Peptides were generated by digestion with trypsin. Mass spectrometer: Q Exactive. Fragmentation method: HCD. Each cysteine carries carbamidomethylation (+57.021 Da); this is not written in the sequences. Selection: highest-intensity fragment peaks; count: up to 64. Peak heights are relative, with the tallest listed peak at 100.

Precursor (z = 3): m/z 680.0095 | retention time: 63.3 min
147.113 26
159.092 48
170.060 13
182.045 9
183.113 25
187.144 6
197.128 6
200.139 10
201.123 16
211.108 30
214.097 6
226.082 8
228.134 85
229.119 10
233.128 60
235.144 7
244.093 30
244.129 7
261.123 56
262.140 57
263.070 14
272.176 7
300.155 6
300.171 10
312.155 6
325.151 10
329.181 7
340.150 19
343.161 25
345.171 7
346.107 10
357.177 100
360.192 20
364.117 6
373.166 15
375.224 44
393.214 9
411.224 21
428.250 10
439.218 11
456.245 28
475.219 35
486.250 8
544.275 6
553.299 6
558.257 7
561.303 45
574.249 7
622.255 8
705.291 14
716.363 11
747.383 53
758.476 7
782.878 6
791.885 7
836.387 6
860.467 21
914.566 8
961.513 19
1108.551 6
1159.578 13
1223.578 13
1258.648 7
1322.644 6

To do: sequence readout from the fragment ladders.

Precursor: m/z 680.0095; charge: 3+; neutral mass: 2037.007 Da.

From the C-terminus, the y series, with water plus one proton (19.018) as its origin:
y1 147.113: +128.095 = K
y2 262.140: +115.027 = D
y3 375.224: +113.084 = L/I
y4 561.303: +186.079 = W
y5 747.383: +186.080 = W
y6 860.467: +113.084 = L/I
y7 961.513: +101.046 = T
y8 1108.551: +147.038 = M(+15.99)
y9 1223.578: +115.027 = D
y10 1322.644: +99.066 = V
How far from the last y ion to MH+? 715.37 = a gap of unknown composition

b fragments, read from the N-terminus, starting with one proton (1.007):
b2 228.134: +227.127 = perhaps A + R, or L/I + N, or Q + V (order unknown)
b3 357.177: +129.043 = E
b4 456.245: +99.068 = V
b5 553.299: +97.054 = P
b6 716.363: +163.064 = Y

These singly charged ions give only part of the sequence: [gap 227.127]EVPYVDM(+15.99)TLWWLDK. L is written for L/I.

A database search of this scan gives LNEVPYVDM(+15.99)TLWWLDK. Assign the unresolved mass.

The gap of 227.127 is LN, calculated 227.127.
Whole peptide: calculated 2036.992 Da, measured 2037.007.

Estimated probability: 99%
Peaks accounted for:
147.113	y1
159.092	Imm-W
197.128	int. VP
200.139	a2
201.123	int. EV-CO
211.108	b2-NH3
226.082	int. NE-H2O
228.134	b2
229.119	int. EV
233.128	int. PY-CO
244.093	int. NE
244.129	y2-H2O
261.123	int. PY
262.140	y2
263.070	int. DM(+15.99)
272.176	int. LW-CO
300.171	int. LW
325.151	int. NEV-H2O
329.181	a3
340.150	b3-NH3
343.161	int. NEV
345.171	int. WW-CO
346.107	int. DM(+15.99)T-H2O
357.177	b3
360.192	int. VPY
364.117	int. DM(+15.99)T
373.166	int. WW
375.224	y3
428.250	a4
439.218	b4-NH3
456.245	b4
475.219	int. PYVD
486.250	int. LWW
544.275	y4-NH3
553.299	b5
561.303	y4
622.255	int. PYVDM(+15.99)
716.363	b6
747.383	y5
782.878	y12-H2O++
791.885	y12++
860.467	y6
961.513	y7
1108.551	y8
1159.578	y9-CH4SO
1223.578	y9
1258.648	y10-CH4SO
1322.644	y10